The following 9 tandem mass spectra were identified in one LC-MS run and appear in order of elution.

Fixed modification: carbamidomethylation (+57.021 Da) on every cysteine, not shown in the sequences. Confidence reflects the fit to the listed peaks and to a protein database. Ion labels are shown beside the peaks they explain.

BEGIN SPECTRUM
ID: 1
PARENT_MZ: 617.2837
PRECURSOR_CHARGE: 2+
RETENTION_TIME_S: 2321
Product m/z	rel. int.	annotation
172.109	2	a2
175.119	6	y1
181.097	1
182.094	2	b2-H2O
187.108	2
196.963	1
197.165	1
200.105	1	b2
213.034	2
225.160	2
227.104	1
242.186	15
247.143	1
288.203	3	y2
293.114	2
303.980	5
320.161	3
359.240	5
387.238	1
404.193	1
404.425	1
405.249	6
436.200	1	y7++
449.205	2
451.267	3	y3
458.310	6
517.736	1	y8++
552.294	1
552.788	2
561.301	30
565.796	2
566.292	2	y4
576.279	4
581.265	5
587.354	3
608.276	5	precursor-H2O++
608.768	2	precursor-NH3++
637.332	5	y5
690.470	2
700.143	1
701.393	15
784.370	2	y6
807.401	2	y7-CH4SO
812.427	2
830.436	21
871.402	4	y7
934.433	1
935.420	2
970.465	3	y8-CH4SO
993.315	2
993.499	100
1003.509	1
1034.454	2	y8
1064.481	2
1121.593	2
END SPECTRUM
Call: QAYSM[Oxidation]ADYLR
Reliability: probable, 90%
Modified residues: oxidation on M5; Species: Danio rerio; Residues the ladder does not order: Q1-A2

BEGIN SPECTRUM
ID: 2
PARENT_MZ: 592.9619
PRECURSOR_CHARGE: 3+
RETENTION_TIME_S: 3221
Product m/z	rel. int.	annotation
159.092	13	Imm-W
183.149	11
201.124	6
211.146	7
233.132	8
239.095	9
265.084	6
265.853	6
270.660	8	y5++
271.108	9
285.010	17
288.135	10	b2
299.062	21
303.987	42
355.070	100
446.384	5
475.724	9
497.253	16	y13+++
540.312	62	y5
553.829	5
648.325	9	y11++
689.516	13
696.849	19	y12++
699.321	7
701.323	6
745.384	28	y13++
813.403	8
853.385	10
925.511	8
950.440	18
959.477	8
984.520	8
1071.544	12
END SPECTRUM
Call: WTPPPWNDKDPPAQK
Reliability: probable, 90%
Modified residues: none; Species: Danio rerio; Residues the ladder does not order: W1-T2, P5-D10, P11-K15

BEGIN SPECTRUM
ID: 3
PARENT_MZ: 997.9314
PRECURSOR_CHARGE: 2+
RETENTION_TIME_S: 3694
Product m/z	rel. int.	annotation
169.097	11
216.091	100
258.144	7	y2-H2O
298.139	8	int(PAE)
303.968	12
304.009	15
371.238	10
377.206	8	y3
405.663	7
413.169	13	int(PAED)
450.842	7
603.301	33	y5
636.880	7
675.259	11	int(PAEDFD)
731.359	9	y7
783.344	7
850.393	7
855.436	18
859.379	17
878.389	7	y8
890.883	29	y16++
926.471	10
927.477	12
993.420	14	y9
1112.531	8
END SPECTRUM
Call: DVPAEDFDIDM[Oxidation]GAPETEK
Reliability: probable, 90%
Modified residues: oxidation on M11; Species: Danio rerio; Residues the ladder does not order: D1-V2, P3-I9, G12-A13, P14-E15, T16-K18

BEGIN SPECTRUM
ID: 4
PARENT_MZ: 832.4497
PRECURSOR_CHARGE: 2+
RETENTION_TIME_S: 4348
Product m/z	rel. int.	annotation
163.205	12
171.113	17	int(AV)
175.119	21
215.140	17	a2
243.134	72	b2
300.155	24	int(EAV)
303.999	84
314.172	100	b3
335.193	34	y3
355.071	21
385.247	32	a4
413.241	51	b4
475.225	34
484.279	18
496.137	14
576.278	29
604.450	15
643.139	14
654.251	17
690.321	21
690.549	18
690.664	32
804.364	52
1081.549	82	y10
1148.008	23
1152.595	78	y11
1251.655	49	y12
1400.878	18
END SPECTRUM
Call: LEAVVAGGEYNLISTK
Reliability: probable, 90%
Modified residues: none; Species: Danio rerio; Residues the ladder does not order: L1-E2, G7-I13, S14-K16

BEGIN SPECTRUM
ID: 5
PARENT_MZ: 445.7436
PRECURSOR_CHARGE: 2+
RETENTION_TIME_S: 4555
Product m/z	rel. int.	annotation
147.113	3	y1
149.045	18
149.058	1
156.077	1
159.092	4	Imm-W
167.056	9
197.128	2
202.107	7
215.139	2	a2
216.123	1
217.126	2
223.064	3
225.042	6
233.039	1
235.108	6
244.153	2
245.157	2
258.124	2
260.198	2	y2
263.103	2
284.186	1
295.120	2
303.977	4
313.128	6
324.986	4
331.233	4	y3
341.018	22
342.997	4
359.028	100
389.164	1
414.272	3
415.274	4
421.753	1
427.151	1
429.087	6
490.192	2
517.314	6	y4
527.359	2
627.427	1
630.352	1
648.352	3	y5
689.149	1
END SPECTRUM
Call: ELMWALK
Reliability: probable, 90%
Modified residues: none; Species: Danio rerio; Residues the ladder does not order: E1-L2

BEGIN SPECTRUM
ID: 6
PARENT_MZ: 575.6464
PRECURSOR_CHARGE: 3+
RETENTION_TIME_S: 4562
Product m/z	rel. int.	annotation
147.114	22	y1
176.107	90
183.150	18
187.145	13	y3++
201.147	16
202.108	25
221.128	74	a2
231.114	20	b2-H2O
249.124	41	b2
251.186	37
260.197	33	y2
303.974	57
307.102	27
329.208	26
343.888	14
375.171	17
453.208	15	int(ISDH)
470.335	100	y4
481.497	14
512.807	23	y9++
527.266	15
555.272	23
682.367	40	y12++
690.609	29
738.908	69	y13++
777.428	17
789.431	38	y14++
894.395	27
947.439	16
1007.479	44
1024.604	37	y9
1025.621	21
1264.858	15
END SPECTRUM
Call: FTISDHPQTIDPLLK
Reliability: secure, 99%
Modified residues: none; Species: Danio rerio; Residues the ladder does not order: S4-H6, P7-D11

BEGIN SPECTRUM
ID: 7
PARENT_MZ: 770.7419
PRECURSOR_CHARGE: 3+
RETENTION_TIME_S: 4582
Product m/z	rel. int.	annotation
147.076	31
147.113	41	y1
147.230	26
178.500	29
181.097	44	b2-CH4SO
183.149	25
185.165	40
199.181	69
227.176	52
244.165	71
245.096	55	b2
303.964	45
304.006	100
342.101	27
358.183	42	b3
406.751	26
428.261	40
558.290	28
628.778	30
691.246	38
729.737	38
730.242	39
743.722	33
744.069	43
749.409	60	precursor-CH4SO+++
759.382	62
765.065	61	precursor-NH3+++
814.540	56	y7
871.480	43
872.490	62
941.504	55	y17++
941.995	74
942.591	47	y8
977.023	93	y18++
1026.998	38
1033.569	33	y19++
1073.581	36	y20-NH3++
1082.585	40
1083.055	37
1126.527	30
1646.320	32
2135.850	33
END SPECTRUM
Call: M[Oxidation]PLATSTDHGNNLQTVQLLIK
Reliability: probable, 90%
Modified residues: oxidation on M1; Species: Danio rerio; Residues the ladder does not order: M1-P2, T5-L13, T15-I20

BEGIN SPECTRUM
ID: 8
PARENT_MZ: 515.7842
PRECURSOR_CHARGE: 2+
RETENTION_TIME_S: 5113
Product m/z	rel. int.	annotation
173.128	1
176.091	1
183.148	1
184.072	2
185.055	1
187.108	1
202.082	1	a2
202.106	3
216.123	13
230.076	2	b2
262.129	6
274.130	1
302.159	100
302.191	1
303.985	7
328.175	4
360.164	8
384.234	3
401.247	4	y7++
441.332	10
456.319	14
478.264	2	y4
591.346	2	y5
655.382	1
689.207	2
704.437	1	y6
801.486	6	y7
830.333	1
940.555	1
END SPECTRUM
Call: NDPLLSMLK
Reliability: probable, 90%
Modified residues: none; Species: Danio rerio; Residues the ladder does not order: N1-D2, S6-K9

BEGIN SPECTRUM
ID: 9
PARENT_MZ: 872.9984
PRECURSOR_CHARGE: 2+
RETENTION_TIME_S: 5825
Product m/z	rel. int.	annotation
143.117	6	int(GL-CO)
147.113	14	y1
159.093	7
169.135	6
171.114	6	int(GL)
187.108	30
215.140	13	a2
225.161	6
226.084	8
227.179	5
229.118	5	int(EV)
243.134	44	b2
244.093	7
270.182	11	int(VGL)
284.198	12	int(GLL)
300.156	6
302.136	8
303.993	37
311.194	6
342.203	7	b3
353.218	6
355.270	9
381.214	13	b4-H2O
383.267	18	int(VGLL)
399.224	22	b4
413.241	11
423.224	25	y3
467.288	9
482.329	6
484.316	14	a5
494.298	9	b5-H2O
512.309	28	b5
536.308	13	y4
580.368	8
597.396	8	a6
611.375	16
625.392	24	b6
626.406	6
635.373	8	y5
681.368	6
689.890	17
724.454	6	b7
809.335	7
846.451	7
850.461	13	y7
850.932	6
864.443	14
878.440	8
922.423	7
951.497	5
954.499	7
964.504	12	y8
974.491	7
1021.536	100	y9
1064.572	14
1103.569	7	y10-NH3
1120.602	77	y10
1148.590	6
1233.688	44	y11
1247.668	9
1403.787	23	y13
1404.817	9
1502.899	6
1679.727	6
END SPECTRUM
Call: IEVGLLVGNSQVIFEK
Reliability: secure, 99%
Modified residues: none; Species: Danio rerio; Residues the ladder does not order: I1-E2, S10-Q11, F14-E15

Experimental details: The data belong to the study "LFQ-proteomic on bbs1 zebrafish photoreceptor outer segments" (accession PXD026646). Organism: Danio rerio. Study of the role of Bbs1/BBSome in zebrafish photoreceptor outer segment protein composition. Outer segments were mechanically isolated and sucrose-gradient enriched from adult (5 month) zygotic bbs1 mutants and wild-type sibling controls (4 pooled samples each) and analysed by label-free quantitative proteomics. Experimental condition: material: photoreceptor outer segments (retina); genotype: bbs1 knockout; time: adult, 5 months; extract: sucrose gradient enriched outer segments. The sample was digested using trypsin. Note that the data were acquired on Q Exactive HF with HCD fragmentation.